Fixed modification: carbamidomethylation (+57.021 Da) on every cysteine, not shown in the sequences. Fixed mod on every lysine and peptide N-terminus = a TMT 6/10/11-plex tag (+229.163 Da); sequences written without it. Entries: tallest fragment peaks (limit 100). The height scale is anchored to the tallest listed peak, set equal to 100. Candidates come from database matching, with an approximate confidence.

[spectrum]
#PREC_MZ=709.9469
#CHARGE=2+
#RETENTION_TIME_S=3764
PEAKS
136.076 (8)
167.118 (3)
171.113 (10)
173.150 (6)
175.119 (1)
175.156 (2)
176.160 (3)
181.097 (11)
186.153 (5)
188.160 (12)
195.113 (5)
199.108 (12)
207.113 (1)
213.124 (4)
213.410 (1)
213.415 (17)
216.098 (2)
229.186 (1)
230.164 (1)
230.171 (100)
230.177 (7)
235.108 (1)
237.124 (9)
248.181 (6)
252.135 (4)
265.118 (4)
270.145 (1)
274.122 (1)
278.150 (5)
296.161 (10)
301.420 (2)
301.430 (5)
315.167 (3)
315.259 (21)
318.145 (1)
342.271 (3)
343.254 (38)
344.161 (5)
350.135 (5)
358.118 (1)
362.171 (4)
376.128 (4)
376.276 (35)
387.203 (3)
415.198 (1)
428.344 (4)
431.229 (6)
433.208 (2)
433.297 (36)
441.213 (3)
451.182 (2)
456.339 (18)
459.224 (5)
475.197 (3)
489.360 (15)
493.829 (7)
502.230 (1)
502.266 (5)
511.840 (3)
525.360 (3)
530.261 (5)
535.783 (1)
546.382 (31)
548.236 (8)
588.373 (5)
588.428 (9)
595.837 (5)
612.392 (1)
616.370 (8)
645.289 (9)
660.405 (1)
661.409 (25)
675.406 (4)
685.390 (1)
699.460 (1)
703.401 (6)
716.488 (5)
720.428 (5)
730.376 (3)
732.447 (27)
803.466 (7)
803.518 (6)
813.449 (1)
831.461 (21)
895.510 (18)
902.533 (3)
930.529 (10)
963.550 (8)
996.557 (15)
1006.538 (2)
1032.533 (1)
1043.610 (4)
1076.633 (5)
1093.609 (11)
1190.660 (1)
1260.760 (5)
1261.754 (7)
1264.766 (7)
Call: LLCSQVLK
Probability correct: 0.99
Could also be: -
Calculated monoisotopic mass: 1417.8733 Da
Bonds covered: 7 of 7
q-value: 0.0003
From protein: COMM domain-containing protein 4 (Commd4, Q9CQ02)
Organism: Mus musculus
Order not fixed by the main ion series: none
What each peak is: 376.276 y1, 489.360 y2, 588.428 y3, 716.488 y4, 803.518 y5, 963.550 y6, 1076.633 y7, 343.254 b1, 456.339 b2, 616.370 b3, 703.401 b4, 831.461 b5, 930.529 b6, 1043.610 b7, 699.460 y4-NH3, 685.390 b4-H2O, 813.449 b5-H2O, 315.259 a1, 428.344 a2, 588.373 a3, 675.406 a4, 803.466 a5, 902.533 a6, 315.167 int. SQV, 358.118 int. CSQ-H2O, 376.128 int. CSQ, 475.197 int. CSQV, 230.171 cleaved tag

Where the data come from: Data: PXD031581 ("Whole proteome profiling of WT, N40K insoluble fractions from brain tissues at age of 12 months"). Material from Mus musculus was analysed. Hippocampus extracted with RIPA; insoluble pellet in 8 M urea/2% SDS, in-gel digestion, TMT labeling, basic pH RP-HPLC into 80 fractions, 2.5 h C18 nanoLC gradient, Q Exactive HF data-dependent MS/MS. Experimental condition: run type: fraction series; material: hippocampus; time: 12 months of age; extract: RIPA-insoluble fraction (8 M urea, 2% SDS); tmt mix: wild type and N40K transgenic; fraction: 34. The proteins underwent trypsin digestion. Fragmentation was carried out by HCD, with Q Exactive HF as the instrument.